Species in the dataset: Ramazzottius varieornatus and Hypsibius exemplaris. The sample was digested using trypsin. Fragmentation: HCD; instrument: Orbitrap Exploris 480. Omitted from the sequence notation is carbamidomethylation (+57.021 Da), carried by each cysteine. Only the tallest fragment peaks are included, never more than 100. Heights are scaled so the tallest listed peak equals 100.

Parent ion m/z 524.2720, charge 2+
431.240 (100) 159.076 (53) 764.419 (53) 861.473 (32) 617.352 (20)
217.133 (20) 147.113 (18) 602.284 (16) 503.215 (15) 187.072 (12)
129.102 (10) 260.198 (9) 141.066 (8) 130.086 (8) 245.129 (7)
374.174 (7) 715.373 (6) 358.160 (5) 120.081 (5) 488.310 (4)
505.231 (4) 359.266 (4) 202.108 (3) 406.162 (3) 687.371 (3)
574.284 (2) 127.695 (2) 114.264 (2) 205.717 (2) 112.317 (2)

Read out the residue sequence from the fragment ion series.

Precursor record: m/z 524.2720 | charge 2+ | neutral mass 1046.529 Da.

y-ion series, C-terminus onward, starting at 19.018 (water plus a proton):
y1 147.113: +128.095 = K
y2 260.198: +113.085 = L/I
y3 359.266: +99.068 = V
y4 488.310: +129.044 = E
y5 617.352: +129.042 = E
y6 764.419: +147.067 = F
y7 861.473: +97.054 = P
Subtract the last y ion from the whole peptide (MH+): 186.06 = a gap, perhaps W, or A + D, or E + G

So far the sequence reads {186.06}PFEEVLK, with masses in place of the unread parts. Read L as L or I.

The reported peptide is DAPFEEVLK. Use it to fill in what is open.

186.06: DA, 186.064 by calculation
Peptide mass: 1046.528 Da (calculated).

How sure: near certain
Peak identities:
ion	m/z
immonium F	120.081
y1-H2O	129.102
y1-NH3	130.086
y1	147.113
a2	159.076
b2	187.072
int. PF-CO	217.133
int. PF	245.129
y2	260.198
int. EEV	358.160
y3	359.266
int. PFE	374.174
int. FEE	406.162
y7++	431.240
y4	488.310
int. PFEE	503.215
int. FEEV	505.231
int. PFEEV	602.284
y5	617.352
int. PFEEVL	715.373
y6	764.419
y7	861.473